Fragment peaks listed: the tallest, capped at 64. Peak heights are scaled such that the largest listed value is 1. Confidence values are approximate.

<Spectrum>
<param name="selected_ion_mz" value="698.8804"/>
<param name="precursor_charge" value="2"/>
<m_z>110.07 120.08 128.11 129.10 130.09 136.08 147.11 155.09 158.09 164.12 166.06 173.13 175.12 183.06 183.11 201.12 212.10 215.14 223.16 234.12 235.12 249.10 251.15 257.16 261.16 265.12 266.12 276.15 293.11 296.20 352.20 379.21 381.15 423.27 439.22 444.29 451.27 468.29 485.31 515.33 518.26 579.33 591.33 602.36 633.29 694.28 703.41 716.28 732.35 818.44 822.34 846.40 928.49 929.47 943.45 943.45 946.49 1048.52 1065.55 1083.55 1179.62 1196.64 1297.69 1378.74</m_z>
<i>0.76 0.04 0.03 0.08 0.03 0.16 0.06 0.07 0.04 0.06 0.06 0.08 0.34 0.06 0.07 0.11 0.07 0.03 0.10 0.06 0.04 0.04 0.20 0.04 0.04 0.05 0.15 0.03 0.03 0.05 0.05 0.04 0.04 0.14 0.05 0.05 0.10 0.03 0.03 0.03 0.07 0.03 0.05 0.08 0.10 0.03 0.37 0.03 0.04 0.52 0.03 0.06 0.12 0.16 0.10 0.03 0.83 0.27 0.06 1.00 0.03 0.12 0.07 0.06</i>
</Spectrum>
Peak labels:
110.07,immonium H
158.09,y1-NH3
173.13,a2
175.12,y1
183.11,b2-H2O
201.12,b2
215.14,int TL
223.16,int LH-CO
251.15,int LH
257.16,y2-NH3
266.12,int HQ
296.20,b3-H2O
352.20,int TLH
379.21,int LHQ
381.15,int HQD
423.27,a4
444.29,y4
451.27,b4
515.33,y5
579.33,b5
602.36,y6
703.41,y7
818.44,y8
928.49,y9-H2O
929.47,y9-NH3
946.49,y9
1065.55,y10-H2O
1083.55,y10
1179.62,y11-NH3
1196.64,y11
1297.69,y12
Likeliest peptide: VTLHQDTSAGLVR - 99%
Monoisotopic mass: 1395.7470 Da; Mass error: -0.6 ppm; Share of listed intensity explained: 74%; Backbone bonds with an ion: 10 of 12; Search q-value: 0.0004; Measured neutral mass: 1395.746 Da

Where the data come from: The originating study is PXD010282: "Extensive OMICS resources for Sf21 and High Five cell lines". Species listed for the study: Spodoptera frugiperda and Trichoplusia ni. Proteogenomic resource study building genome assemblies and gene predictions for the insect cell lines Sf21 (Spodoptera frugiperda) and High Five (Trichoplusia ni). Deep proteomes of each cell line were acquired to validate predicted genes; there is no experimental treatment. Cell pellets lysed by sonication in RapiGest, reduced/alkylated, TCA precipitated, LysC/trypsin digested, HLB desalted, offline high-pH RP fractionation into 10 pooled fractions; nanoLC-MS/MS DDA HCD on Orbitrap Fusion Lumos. Conditions of this sample: strain: Sf21; material: cells; extract: tryptic peptides, high pH reversed-phase prefractionated; method: MaxQuant Andromeda peak list, HCD FTMS. Peptides were generated by digestion with trypsin. Where isotope peaks gave a fragment's charge, it was converted to its singly charged m/z.